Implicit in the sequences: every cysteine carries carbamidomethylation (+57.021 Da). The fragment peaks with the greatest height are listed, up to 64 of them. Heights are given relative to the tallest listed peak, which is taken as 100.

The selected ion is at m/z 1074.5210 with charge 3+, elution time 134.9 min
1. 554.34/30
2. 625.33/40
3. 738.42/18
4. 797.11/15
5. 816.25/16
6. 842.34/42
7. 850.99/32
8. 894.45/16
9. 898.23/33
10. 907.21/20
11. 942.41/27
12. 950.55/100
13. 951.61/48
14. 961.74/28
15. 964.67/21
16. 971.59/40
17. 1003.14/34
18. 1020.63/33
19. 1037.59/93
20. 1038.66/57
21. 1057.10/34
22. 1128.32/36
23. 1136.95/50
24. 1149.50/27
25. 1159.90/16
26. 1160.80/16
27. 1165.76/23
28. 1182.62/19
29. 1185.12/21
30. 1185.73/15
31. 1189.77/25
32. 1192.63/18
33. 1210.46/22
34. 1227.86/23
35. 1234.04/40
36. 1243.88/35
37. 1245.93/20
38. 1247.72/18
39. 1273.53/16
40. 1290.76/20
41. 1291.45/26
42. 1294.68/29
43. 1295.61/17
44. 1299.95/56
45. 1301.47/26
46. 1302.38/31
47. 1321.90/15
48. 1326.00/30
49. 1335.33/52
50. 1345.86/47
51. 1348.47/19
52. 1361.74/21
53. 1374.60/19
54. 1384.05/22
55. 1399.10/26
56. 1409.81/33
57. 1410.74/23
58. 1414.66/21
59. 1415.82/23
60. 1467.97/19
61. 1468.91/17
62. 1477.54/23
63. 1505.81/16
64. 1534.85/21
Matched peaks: [(554.34, "y(5)"), (625.33, "y(6)"), (738.42, "y(7)"), (898.23, "b(16)-H2O++"), (907.21, "b(16)++"), (950.55, "y(9)"), (951.61, "y(9) M+1"), (964.67, "b(17)++"), (1037.59, "y(10)"), (1038.66, "y(10) M+1"), (1136.95, "b(20)++"), (1165.76, "y(11)"), (1185.12, "b(21)++"), (1294.68, "y(12)"), (1295.61, "y(12) M+1"), (1301.47, "b(11)"), (1409.81, "y(13)"), (1410.74, "y(13) M+1"), (1414.66, "b(12)"), (1415.82, "b(12) M+1"), (1467.97, "b(27)-H2O++")]
Proposed sequence: AK(+8)YGYDYETMAILTAIDEQSPDIAQGVDK(+8)
Confidence: high, 90%
Lower-ranked matches: none close
Formula: C129[13C]12H217N29[15N]4O50S; Monoisotopic mass: 3220.5457 Da; Mass error: -1.4 ppm; Bond coverage: 11 of 28; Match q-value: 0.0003; Species: Staphylococcus aureus; Measured neutral mass: 3220.541 Da; Residues the ladder does not order: A1-A11, L13-I16, Q25-K29

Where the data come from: organism=Staphylococcus aureus subsp. aureus str. Newman. Digested with trypsin. Fragmentation was done with CID. Expect fragment mass errors of up to 0.5 m/z.